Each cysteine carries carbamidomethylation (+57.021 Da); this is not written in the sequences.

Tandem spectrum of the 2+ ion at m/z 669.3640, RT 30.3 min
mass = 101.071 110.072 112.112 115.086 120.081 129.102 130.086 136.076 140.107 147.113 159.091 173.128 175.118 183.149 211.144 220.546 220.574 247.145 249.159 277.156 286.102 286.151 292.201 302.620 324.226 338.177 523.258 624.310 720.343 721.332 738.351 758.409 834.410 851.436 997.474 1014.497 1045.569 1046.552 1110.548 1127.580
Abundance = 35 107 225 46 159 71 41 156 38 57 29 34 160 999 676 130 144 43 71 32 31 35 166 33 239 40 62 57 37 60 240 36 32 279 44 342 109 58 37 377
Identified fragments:
a2	183.149
b2	211.144
y9	1127.580
y8	1014.497
y7	851.436
y6	738.351
b3	324.226
y1	175.118
Imm-Y	136.076
internal LY-CO	249.159
y4	523.258
y5	624.310
y8-NH3	997.474
y6-H2O	720.343
y9-NH3	1110.548
Imm-Q	101.071
y2-NH3	286.151
internal LY	277.156
y7-NH3	834.410
Putative IDs:
#1 [Delta:H(2)C(2)]-AILYLNTGYQR (fair, 80%)

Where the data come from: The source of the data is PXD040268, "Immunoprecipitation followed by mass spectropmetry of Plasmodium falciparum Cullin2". Sampled organism(s): Plasmodium falciparum 3D7. Sample conditions: material: asexual blood-stage parasites (saponin-isolated); extract: anti-HA immunoprecipitate. Digestion was done with trypsin. Instrument: Q Exactive HF; fragmentation: HCD.